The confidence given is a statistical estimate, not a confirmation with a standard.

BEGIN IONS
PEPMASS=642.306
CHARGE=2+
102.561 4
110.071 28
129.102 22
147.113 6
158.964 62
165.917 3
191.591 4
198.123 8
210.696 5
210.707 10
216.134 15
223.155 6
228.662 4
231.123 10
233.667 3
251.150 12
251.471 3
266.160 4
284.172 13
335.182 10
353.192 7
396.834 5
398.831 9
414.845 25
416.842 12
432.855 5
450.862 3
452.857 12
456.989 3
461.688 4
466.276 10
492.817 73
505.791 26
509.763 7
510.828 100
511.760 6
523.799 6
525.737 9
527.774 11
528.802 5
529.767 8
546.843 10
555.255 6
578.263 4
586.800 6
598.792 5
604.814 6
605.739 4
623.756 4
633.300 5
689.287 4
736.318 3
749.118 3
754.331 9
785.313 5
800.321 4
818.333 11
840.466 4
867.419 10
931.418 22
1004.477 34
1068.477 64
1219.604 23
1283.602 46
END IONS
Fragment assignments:
ion	m/z
y1	147.113
y2	284.172
y5	689.287
y6	818.333
y7	931.418
y8	1068.477
y9++	598.792
b2	216.134
b3	353.192
b4	466.276
y1-H2O	129.102
y2-H2O	266.160
y6-CH4SO	754.331
y6-H2O	800.321
y7-CH4SO	867.419
y8-CH4SO	1004.477
y8-H2O++	525.737
b2-H2O	198.123
b3-H2O	335.182
p-H2O++	633.300
p	1283.602
immonium H	110.071
Putative peptide: SKHLEEM[Oxidation]EHK
Confidence: firm
Modified residues: oxidation on M7
Elemental formula: C53H86N16O19S
Theoretical neutral mass: 1282.5976 Da
Cleavages seen: 7 of 9
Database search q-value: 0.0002
Protein match: NADH-quinone oxidoreductase subunit L (nuoL, A0A060HJE3)
Organism: Nitrososphaera viennensis
Precursor neutral mass: 1282.597 Da

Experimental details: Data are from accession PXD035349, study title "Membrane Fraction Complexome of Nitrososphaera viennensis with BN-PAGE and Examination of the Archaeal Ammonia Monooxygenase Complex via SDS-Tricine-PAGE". Species sampled: Nitrososphaera viennensis EN76. Sample conditions: strain: EN76; material: membrane fraction; medium: freshwater medium with ammonium chloride and pyruvate; setting: continuous bioreactor culture; extract: n-dodecyl-beta-D-maltoside solubilised membrane proteins, gel bands. The digestion used trypsin. For these measurements the instrument was Q Exactive HF. Processing: isotope clusters collapsed and converted to charge 1; other peaks left as measured.